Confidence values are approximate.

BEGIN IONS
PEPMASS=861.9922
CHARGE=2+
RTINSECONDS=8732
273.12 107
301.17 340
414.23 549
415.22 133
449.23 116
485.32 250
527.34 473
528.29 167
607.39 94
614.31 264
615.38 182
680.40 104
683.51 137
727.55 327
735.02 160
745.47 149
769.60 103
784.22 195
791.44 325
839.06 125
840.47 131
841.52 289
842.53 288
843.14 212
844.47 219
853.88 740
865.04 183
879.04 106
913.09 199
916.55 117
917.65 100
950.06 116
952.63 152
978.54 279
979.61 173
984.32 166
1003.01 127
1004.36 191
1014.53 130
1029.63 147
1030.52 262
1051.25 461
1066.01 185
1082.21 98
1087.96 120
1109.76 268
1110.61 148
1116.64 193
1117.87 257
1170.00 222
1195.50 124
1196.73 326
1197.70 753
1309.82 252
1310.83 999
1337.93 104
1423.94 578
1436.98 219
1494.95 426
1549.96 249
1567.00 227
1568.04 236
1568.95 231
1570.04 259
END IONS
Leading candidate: (tmt)-AILSMNGLSYGVIR [99%]
Mods: a TMT 6/10/11-plex tag on the N-terminus
Formula: C74[13C]4H132N19[15N]O21S
Stretches of unproven order: N6-G7, Y10-R14
Fragment assignments: {"prec-NH3++": 853.88, "b2+": 414.23, "b3+": 527.34, "b1+": 301.17, "b5-H2O+": 727.55, "y11+": 1196.73, "b6-H2O+": 841.52, "y9+": 978.54, "y10+": 1109.76, "b4+": 614.31, "y12+": 1309.82, "b9+": 1116.64, "y9+ M+1": 979.61, "b3+ M+1": 528.29, "b5+": 745.47, "y10+ M+1": 1110.61, "b8+": 1029.63, "b2+ M+1": 415.22, "b7+": 916.55, "a1+": 273.12, "y5+": 607.39}

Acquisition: The sample is from Homo sapiens. Enzyme used for proteolysis: trypsin. Mass spectrometer: Orbitrap Fusion. Fragmentation method: CID. MS2 resolution: low (0.5 m/z tolerance).